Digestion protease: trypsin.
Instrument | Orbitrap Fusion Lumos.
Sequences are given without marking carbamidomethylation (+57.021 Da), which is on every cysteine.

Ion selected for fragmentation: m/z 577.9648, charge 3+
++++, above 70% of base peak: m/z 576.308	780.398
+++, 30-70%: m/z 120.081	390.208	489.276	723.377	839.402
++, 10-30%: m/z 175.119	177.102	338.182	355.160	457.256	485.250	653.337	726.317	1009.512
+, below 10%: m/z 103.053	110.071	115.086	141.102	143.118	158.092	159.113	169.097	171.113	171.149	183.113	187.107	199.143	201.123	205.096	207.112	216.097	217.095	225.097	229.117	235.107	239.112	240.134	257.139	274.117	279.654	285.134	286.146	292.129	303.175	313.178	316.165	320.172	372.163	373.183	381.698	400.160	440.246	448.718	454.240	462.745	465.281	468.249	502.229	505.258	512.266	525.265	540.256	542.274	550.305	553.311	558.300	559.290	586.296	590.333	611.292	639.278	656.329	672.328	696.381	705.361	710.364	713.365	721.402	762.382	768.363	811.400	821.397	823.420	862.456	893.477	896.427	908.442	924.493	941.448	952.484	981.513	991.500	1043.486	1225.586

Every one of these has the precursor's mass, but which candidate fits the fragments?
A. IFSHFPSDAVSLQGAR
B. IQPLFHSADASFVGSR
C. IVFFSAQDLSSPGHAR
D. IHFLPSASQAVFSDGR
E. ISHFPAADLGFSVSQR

ISHFPAADLGFSVSQR, candidate E.

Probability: 99%
Labelled peaks:
175.12 → y1
303.18 → y2
390.21 → y3
489.28 → y4
576.31 → y5
723.38 → y6
780.40 → y7
893.48 → y8
201.12 → b2
338.18 → b3
485.25 → b4
653.34 → b6
839.40 → b8
952.48 → b9
1009.51 → b10
505.26 → b10^2
158.09 → y1-NH3
373.18 → y3-NH3
558.30 → y5-H2O
279.65 → y5-H2O^2
705.36 → y6-H2O
762.38 → y7-H2O
381.70 → y7-H2O^2
183.11 → b2-H2O
320.17 → b3-H2O
821.40 → b8-H2O
991.50 → b10-H2O
1225.59 → b12-H2O
457.26 → a4
924.49 → a9
981.51 → a10
141.10 → internal-PA-CO
143.12 → internal-LG-CO
159.11 → internal-SV-CO
169.10 → internal-PA
171.11 → internal-LG
177.10 → internal-GF-CO
187.11 → internal-SV
205.10 → internal-GF
207.11 → internal-FS-CO
216.10 → internal-SQ
217.10 → internal-FS-H2O
225.10 → internal-SH
229.12 → internal-DL
235.11 → internal-FS
240.13 → internal-PAA
257.14 → internal-HF-CO
274.12 → internal-GFS-H2O
285.13 → internal-HF
292.13 → internal-GFS
316.17 → internal-FPA
355.16 → internal-PAAD
372.16 → internal-SHF
525.27 → internal-PAADLG
110.07 → H immonium
120.08 → F immonium